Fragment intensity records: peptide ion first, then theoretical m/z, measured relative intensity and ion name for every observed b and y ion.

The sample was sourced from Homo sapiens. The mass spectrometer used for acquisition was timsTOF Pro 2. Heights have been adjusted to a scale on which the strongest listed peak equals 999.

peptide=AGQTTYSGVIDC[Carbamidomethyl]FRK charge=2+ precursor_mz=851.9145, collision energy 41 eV
257.124 345 b3
303.214 518 y2
358.172 592 b4
450.282 641 y3
459.220 136 b5
610.313 876 y4
622.283 604 b6
709.315 900 b7
725.340 715 y5
766.337 136 b8
838.424 395 y6
937.492 481 y7
978.489 136 b10
994.514 974 y8
1081.546 999 y9
1244.609 419 y10
1345.657 136 y11
1446.705 358 y12

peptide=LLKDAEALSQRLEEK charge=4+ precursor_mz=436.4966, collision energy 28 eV
276.155 190 y2
445.241 465 y7++
470.297 448 b4
501.783 758 y8++
518.282 844 y4
541.334 190 b5
674.383 999 y5
889.474 379 y7
1002.558 207 y8
1073.595 706 y9
1202.638 207 y10

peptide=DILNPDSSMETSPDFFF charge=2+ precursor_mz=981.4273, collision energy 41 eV
229.118 691 b2
313.155 715 y2
342.202 259 b3
456.245 530 b4
668.325 136 b6
672.303 999 y5
759.335 481 y6
842.389 456 b8
860.383 444 y7
989.425 296 y8
1102.472 247 b10
1203.520 592 b11
1207.498 456 y10
1290.552 123 b12

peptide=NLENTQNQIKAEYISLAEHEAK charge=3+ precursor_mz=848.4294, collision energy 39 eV
347.193 377 y3
357.177 573 b3
572.267 164 b5
613.294 393 y5
627.826 802 b11++
684.331 999 y6
797.415 377 y7
865.460 393 y15++
884.447 622 y8
986.510 164 y17++
997.531 377 y9
1037.034 180 y18++
1094.056 704 y19++
1160.595 328 y10
1254.644 197 b11
1360.674 770 y12
1601.853 164 y14

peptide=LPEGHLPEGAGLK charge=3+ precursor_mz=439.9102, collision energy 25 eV
489.772 939 y10++
534.267 539 b5
554.293 759 y11++
574.320 999 y6
602.820 559 y12++
671.372 739 y7
784.456 220 y8

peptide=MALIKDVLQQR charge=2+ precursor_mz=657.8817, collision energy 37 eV
303.178 143 y2
316.169 320 b3
429.253 108 b4
431.236 423 y3
544.320 241 y4
557.348 251 b5
643.389 256 y5
672.375 202 b6
758.416 999 y6
771.443 128 b7
884.527 54 b8
886.510 340 y7
999.595 192 y8
1112.679 128 y9
1183.716 98 y10

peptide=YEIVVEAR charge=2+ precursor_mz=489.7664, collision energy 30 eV
246.156 335 y2
293.113 690 b2
375.199 329 y3
406.197 322 b3
474.267 445 y4
573.336 664 y5
686.420 999 y6
815.462 226 y7

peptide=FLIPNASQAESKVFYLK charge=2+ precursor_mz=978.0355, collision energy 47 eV
261.160 999 b2
423.260 500 y3
570.329 311 y4
669.397 266 y5
884.524 111 y7
1013.567 300 y8
1084.604 133 y9
1299.694 411 y11
1484.774 511 y13

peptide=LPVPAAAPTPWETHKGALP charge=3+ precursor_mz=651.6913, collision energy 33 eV
211.144 945 b2
310.213 567 b3
478.302 554 b5
485.308 351 y5
549.340 135 b6
568.298 999 y10++
620.377 283 b7
622.367 175 y6
723.415 135 y7
738.386 526 y14++
773.904 702 y15++
818.477 297 b9
822.431 351 y16++
852.457 459 y8
915.530 297 b10
1038.537 297 y9
1135.589 162 y10
1230.652 378 b12

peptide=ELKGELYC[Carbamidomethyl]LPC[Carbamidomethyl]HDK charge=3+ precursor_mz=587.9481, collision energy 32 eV
399.199 553 y3
428.250 98 b4
557.293 232 b5
559.229 571 y4
656.282 999 y5
670.377 178 b6
769.366 366 y6
833.440 339 b7
929.397 294 y7
993.471 526 b8
1092.460 259 y8

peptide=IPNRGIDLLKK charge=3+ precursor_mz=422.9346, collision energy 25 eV
275.208 462 y2
383.714 331 b7++
388.292 337 y3
440.256 62 b8++
471.808 125 y8++
501.376 362 y4
528.830 181 y9++
538.310 231 b5
577.356 431 y10++
616.403 225 y5
766.421 431 b7
879.505 999 b8
942.609 293 y8

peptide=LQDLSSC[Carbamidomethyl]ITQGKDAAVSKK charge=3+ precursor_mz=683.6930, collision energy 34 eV
242.150 620 b2
275.208 242 y2
357.177 915 b3
362.240 589 y3
452.267 442 y9++
461.308 421 y4
470.261 358 b4
516.296 431 y10++
532.345 105 y5
557.293 168 b5
566.820 347 y11++
603.382 484 y6
623.362 641 y12++
644.325 273 b6
703.377 988 y13++
718.409 421 y7
746.893 694 y14++
790.409 852 y15++
846.504 452 y8
846.951 379 y16++
903.526 400 y9
904.465 999 y17++
951.983 536 b18++
968.494 799 y18++
1031.584 536 y10
1132.632 725 y11
1203.567 116 b11
1245.716 389 y12

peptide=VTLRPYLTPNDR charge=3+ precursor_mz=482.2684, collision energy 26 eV
201.123 145 b2
251.124 186 y4++
284.184 141 b5++
290.146 41 y2
301.648 108 y5++
365.716 197 b6++
404.189 238 y3
422.258 108 b7++
470.309 160 b4
472.782 163 b8++
488.248 252 y8++
501.242 999 y4
566.299 182 y9++
602.289 442 y5
622.841 676 y10++
673.365 446 y11++
715.373 52 y6
730.425 134 b6
843.509 290 b7
944.556 163 b8
975.489 316 y8

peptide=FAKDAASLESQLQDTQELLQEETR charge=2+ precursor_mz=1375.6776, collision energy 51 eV
405.209 521 y3
534.252 999 y4
775.394 326 y6
933.468 217 b9
1602.797 586 y13